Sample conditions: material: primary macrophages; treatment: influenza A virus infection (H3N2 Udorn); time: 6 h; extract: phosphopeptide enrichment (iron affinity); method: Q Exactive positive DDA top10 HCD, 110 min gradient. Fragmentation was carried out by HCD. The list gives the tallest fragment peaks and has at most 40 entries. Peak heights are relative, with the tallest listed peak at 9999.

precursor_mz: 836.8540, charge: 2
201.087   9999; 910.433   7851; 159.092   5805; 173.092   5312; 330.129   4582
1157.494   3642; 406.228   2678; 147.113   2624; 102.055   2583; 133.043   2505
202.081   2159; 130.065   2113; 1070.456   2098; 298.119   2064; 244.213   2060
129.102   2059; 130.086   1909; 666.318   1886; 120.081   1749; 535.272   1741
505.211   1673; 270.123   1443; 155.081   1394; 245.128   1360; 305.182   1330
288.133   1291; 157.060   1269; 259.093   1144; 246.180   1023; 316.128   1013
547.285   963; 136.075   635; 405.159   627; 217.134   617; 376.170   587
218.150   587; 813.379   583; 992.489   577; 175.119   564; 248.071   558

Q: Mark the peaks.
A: y1+ 147.11, y2+ 218.15, y3+ 305.18, y4+ 406.23, y5+ 535.27, y6+ 666.32, y7+ 813.38, y8+ 910.43, y9+ 1070.46, y10+ 1157.49, b2+ 201.09, b3+ 330.13, y1-H2O+ 129.10, y1-NH3+ 130.09, a2+ 173.09, int(PF-CO) 217.13, int(PF) 245.13, int(SC[+57.0215]) 248.07, int(EE) 259.09, int(EW-CO) 288.13, int(EW-H2O) 298.12, int(EW) 316.13, int(PFM) 376.17, int(C[+57.0215]PF) 405.16, int(PFME) 505.21, imm. E 102.06, imm. F 120.08, imm. C(cam) 133.04, imm. W 159.09

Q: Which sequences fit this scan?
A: AEEWSC[+57.0215]PFMETSAK
Estimated confidence: confident
Lower-ranked matches: none